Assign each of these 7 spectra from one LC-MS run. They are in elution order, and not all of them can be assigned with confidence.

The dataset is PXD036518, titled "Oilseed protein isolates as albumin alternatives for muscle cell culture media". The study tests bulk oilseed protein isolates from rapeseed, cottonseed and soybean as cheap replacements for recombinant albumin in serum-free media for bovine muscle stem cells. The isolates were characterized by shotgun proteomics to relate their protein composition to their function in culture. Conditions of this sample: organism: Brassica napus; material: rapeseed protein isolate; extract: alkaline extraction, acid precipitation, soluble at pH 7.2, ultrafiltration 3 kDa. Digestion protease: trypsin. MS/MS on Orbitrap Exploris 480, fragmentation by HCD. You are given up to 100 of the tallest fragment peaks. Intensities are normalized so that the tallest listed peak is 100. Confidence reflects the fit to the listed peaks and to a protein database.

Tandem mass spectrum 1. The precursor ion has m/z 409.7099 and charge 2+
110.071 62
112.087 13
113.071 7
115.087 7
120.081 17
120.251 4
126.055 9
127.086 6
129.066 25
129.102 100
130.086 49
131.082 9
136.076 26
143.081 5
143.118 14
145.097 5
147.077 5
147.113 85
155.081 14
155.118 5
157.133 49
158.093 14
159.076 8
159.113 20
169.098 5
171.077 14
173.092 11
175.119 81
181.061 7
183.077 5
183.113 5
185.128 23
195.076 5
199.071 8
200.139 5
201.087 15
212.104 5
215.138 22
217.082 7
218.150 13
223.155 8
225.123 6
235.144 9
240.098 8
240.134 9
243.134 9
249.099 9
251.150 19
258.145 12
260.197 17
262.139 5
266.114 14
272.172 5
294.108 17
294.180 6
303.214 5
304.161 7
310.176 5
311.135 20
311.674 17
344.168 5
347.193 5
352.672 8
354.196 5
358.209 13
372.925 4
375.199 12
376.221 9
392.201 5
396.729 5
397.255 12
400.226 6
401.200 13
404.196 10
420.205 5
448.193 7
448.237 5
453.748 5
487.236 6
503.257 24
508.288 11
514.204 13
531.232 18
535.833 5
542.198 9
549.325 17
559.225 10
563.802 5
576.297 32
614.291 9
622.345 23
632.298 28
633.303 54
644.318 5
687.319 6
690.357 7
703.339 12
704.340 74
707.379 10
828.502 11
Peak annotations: nothing assigned
Match: unassigned

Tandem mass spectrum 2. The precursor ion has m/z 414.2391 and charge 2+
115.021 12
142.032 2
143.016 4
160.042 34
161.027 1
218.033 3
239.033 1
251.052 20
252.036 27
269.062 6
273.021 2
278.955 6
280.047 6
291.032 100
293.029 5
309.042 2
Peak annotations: nothing assigned
Match: unidentified

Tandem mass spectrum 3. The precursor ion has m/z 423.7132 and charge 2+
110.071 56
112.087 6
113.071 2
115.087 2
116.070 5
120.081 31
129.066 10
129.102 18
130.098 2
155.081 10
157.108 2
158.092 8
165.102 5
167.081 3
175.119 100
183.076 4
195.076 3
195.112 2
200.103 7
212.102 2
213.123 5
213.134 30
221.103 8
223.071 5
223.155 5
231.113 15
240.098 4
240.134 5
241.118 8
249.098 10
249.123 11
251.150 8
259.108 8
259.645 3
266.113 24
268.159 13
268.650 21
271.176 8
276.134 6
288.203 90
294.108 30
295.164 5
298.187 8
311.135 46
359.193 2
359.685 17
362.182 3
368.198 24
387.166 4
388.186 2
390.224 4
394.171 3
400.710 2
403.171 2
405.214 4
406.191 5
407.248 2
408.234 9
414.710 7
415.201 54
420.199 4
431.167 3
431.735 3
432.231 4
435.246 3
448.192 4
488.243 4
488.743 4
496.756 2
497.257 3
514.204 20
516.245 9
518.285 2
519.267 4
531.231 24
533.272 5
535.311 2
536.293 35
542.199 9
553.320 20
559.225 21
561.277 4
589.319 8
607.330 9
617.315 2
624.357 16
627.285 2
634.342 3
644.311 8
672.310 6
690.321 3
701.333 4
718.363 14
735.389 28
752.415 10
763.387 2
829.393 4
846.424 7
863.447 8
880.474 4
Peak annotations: nothing assigned
Match: not identified

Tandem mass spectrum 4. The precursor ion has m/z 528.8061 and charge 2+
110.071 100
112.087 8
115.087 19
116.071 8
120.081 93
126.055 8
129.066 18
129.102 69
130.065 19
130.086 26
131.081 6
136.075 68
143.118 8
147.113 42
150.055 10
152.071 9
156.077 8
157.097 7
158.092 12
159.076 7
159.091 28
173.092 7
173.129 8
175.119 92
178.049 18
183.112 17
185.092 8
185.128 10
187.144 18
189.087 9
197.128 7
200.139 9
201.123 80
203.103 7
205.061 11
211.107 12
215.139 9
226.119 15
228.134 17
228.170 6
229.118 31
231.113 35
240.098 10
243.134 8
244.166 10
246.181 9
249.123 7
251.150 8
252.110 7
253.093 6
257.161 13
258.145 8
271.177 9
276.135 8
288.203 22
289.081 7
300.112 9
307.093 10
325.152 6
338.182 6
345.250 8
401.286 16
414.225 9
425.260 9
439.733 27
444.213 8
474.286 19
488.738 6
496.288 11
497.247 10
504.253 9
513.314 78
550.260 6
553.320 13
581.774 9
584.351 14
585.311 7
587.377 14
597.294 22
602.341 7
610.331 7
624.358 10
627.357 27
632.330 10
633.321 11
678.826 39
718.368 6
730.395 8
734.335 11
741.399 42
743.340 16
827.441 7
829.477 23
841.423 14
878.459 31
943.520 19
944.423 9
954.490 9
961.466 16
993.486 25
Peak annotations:
| m/z | ion |
|---|---|
| 147.11 | y1 |
| 246.18 | y2 |
| 345.25 | y3 |
| 587.38 | y5 |
| 829.48 | y7 |
| 943.52 | y8 |
| 228.13 | b2 |
| 129.10 | y1-H2O |
| 130.09 | y1-NH3 |
| 228.17 | y2-H2O |
| 211.11 | b2-NH3 |
| 325.15 | b3-NH3 |
| 200.14 | a2 |
Match: LNNQLEVVK
ID confidence: high
Other candidates: nothing close
Monoisotopic mass: 1055.5975 Da | Precursor mass error: +0.1 ppm | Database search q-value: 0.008

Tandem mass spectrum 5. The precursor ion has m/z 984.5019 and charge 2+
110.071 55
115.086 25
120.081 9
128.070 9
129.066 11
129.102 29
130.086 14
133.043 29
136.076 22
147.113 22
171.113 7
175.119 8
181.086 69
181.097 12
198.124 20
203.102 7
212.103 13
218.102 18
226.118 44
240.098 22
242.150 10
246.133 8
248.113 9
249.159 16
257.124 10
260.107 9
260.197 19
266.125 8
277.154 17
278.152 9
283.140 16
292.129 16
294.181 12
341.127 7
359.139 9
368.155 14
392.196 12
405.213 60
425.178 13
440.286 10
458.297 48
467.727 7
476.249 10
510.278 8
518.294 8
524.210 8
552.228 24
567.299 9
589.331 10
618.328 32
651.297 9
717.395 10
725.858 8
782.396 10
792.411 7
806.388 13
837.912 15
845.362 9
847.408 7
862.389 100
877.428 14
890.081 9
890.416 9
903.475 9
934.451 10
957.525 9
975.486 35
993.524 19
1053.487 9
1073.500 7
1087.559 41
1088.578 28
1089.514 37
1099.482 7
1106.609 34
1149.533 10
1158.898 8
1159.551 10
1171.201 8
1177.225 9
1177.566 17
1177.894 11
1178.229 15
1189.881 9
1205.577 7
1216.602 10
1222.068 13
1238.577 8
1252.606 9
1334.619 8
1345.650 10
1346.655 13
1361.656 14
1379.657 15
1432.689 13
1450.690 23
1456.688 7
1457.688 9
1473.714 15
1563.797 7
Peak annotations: nothing assigned
Match: no confident match

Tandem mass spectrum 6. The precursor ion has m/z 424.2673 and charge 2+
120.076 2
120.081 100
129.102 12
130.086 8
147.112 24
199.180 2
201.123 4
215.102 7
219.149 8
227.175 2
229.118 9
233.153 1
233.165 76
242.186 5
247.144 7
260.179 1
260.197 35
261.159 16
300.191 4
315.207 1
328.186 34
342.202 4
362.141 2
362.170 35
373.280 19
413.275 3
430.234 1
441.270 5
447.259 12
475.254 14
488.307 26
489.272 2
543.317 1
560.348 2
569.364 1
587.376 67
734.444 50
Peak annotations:
| m/z | ion |
|---|---|
| 147.11 | y1 |
| 260.20 | y2 |
| 373.28 | y3 |
| 488.31 | y4 |
| 587.38 | y5 |
| 734.44 | y6 |
| 261.16 | b2 |
| 475.25 | b4 |
| 129.10 | y1-H2O |
| 130.09 | y1-NH3 |
| 242.19 | y2-H2O |
| 569.36 | y5-H2O |
| 233.17 | a2 |
| 447.26 | a4 |
| 199.18 | internal IL-CO |
| 201.12 | internal DI-CO |
| 215.10 | internal VD |
| 219.15 | internal FV-CO |
| 227.18 | internal IL |
| 229.12 | internal DI |
| 247.14 | internal FV |
| 328.19 | internal VDI |
| 342.20 | internal DIL |
| 362.17 | internal FVD |
| 441.27 | internal VDIL |
| 120.08 | immonium F |
Match: LFVDILK
ID confidence: high
Other candidates: nothing close
Monoisotopic mass: 846.5215 Da | Precursor mass error: -1.7 ppm | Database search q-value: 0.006

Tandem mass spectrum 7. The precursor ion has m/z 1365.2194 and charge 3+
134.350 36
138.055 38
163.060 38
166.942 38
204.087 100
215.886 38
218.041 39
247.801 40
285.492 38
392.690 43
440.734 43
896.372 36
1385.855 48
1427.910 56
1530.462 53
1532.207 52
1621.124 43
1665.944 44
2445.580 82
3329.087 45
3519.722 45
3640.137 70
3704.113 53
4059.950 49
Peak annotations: nothing assigned
Match: unknown